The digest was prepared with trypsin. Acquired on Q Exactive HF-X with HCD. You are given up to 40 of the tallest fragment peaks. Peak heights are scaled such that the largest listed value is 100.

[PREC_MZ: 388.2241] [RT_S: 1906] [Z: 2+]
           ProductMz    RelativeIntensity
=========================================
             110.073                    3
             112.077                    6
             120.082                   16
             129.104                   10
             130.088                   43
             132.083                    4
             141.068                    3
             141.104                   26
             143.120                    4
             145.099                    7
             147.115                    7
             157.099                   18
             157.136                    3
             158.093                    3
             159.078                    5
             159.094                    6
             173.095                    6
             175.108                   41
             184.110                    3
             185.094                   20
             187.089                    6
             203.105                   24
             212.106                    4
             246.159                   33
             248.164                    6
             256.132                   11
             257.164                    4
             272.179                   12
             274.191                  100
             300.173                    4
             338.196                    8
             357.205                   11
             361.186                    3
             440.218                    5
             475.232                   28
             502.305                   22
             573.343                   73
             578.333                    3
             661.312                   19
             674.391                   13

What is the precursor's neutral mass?
Taking the proton mass 1.00728 off the m/z and then multiplying by 2 gives 774.434 Da.

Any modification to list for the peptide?
No, there is none to report.

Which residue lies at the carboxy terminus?
Arginine, written R.

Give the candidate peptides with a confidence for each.
TTALDVR
Confidence: near certain, 98%

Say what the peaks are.
m/z 274.191: y2
m/z 573.343: y5
m/z 175.108: a2
m/z 203.105: b2
m/z 502.305: y4
m/z 185.094: b2-18
m/z 674.391: y6
m/z 256.132: b3-18
m/z 145.099: int TA-28
m/z 173.095: int TA
m/z 257.164: y2-17
m/z 158.093: y1-17

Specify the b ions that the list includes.
b2.